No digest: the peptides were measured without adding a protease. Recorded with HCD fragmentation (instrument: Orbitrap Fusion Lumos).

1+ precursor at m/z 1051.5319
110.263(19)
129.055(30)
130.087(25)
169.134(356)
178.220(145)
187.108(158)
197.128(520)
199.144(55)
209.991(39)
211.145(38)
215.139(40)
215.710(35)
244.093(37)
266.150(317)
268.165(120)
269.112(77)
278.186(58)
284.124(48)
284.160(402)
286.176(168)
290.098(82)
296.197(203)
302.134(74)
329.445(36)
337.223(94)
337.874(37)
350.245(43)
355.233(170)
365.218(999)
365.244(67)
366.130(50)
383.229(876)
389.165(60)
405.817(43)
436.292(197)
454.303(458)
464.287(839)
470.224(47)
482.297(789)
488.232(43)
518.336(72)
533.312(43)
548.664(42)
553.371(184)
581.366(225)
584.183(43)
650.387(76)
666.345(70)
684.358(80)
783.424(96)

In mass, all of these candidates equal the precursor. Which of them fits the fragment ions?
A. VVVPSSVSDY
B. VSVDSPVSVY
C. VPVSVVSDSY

C, i.e. VPVSVVSDSY. Per candidate, the matched b and y ions number 2 for A, 4 for B and 7 for C.

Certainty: 0.99
Annotation: b4+ at 383.229, b5-H2O+ at 464.287, b5+ at 482.297, b2+ at 197.128, a5+ at 454.303, int(PVS) at 284.160, a2+ at 169.134, int(PVS-H2O) at 266.150, b6+ at 581.366, b3+ at 296.197, a6+ at 553.371, a4+ at 355.233, int(VSV) at 286.176, int(VS) at 187.108, int(VSV-H2O) at 268.165, b8+ at 783.424, int(SDS) at 290.098, y2+ at 269.112, b7-H2O+ at 650.387, int(VSD) at 302.134, int(VSDS) at 389.165, int(VV) at 199.144, y3-H2O+ at 366.130, int(VSD-H2O) at 284.124